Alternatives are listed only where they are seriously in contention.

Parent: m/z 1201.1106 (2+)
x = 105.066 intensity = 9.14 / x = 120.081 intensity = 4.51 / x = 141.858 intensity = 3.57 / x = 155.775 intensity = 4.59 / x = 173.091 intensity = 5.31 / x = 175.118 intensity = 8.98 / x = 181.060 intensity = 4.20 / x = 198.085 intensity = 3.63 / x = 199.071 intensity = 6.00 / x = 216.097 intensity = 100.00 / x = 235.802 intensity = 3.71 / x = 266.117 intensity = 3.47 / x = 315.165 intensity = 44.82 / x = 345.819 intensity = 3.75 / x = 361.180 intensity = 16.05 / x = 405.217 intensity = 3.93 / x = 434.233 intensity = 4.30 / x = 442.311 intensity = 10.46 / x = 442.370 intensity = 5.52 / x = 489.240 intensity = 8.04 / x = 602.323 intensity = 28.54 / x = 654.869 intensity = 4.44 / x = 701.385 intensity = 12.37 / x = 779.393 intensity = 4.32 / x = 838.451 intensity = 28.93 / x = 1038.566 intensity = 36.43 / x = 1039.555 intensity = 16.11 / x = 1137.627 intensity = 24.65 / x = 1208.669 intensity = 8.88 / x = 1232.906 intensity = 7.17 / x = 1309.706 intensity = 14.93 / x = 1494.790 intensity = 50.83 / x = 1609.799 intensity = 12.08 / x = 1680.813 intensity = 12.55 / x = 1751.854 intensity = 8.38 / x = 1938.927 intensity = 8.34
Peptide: SQVFSTAADGQTAVSIHVLQGER, probability 99%
PTMs: none
Chemical formula: C102H165N31O36
Calculated monoisotopic mass: 2400.2034 Da
Error: +1.4 ppm
Bonds covered: 14 of 22
Residues the ladder does not order: S1-Q2, F4-A8, G10-Q11, S15-I16, G21-E22
Peak assignments:
- 175.118: y_1
- 361.180: y_3
- 489.240: y_4
- 602.323: y_5
- 701.385: y_6
- 838.451: y_7
- 1038.566: y_9
- 1137.627: y_10
- 1208.669: y_11
- 1309.706: y_12
- 1494.790: y_14
- 1609.799: y_15
- 216.097: b_2
- 315.165: b_3
- 198.085: b_2-H2O
- 199.071: b_2-NH3
- 173.091: int. TA
- 120.081: F immonium

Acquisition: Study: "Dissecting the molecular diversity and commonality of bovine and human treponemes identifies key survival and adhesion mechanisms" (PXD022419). Recorded for this sample: material: cell pellet. Proteins were proteolysed with trypsin. Instrument | Q Exactive.